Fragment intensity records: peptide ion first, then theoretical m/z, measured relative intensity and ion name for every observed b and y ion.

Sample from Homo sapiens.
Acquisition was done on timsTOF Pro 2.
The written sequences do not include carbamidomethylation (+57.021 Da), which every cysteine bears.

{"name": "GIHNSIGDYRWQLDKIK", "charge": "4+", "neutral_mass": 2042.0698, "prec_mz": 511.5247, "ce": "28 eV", "peak_list": [[308.172, 7, "b3"], [503.319, 100, "y4"], [509.247, 70, "b5"], [625.356, 51, "y9^2+"], [650.315, 64, "b11^2+"], [679.352, 61, "b7"], [711.380, 89, "y11^2+"], [714.344, 47, "b12^2+"], [794.379, 18, "b8"], [868.460, 54, "y14^2+"], [1299.623, 7, "b11"]]}

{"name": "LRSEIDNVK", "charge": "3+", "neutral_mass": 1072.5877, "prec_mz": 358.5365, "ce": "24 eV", "peak_list": [[246.181, 27, "y2"], [270.192, 17, "b2"], [357.224, 13, "b3"], [360.224, 18, "y3"], [475.251, 100, "y4"], [480.759, 21, "y8^2+"], [486.267, 63, "b4"], [588.335, 30, "y5"], [599.351, 22, "b5"], [714.378, 46, "b6"], [804.410, 21, "y7"], [828.421, 11, "b7"]]}

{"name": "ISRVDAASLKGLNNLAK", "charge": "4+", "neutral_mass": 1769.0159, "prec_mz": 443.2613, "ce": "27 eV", "peak_list": [[331.234, 24, "y3"], [357.224, 28, "b3"], [365.216, 35, "y7^2+"], [400.717, 35, "b8^2+"], [429.264, 91, "y8^2+"], [445.277, 35, "y4"], [456.293, 31, "b4"], [521.306, 14, "b10^2+"], [529.322, 32, "y10^2+"], [549.817, 44, "b11^2+"], [559.320, 50, "y5"], [564.840, 35, "y11^2+"], [571.320, 84, "b5"], [600.359, 36, "y12^2+"], [606.359, 24, "b12^2+"], [642.357, 100, "b6"], [657.872, 46, "y13^2+"], [663.380, 13, "b13^2+"], [672.404, 29, "y6"], [707.407, 36, "y14^2+"], [713.394, 38, "b7"], [720.402, 42, "b14^2+"], [729.425, 86, "y7"], [785.457, 27, "y15^2+"], [800.426, 79, "b8"], [857.520, 94, "y8"], [913.510, 34, "b9"], [970.604, 38, "y9"], [1041.605, 25, "b10"], [1057.636, 26, "y10"], [1098.627, 33, "b11"], [1211.711, 22, "b12"]]}

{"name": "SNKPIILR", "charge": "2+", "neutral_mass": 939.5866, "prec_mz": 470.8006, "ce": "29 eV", "peak_list": [[288.203, 12, "y2"], [330.177, 4, "b3"], [401.287, 15, "y3"], [427.230, 2, "b4"], [514.371, 15, "y4"], [611.424, 100, "y5"], [739.519, 11, "y6"], [766.482, 10, "b7"], [853.562, 9, "y7"]]}

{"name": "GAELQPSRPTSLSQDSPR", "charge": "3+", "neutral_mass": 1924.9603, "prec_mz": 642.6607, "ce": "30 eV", "peak_list": [[258.108, 21, "b3"], [345.164, 16, "y6^2+"], [359.204, 15, "y3"], [371.193, 16, "b4"], [468.749, 21, "b9^2+"], [499.251, 23, "b5"], [544.273, 18, "y10^2+"], [602.289, 18, "y5"], [622.323, 15, "y11^2+"], [665.839, 17, "y12^2+"], [689.321, 27, "y6"], [714.365, 100, "y13^2+"], [778.395, 37, "y14^2+"], [784.389, 17, "b15^2+"], [834.937, 28, "y15^2+"], [889.437, 14, "y8"], [899.458, 15, "y16^2+"], [1087.538, 27, "y10"]]}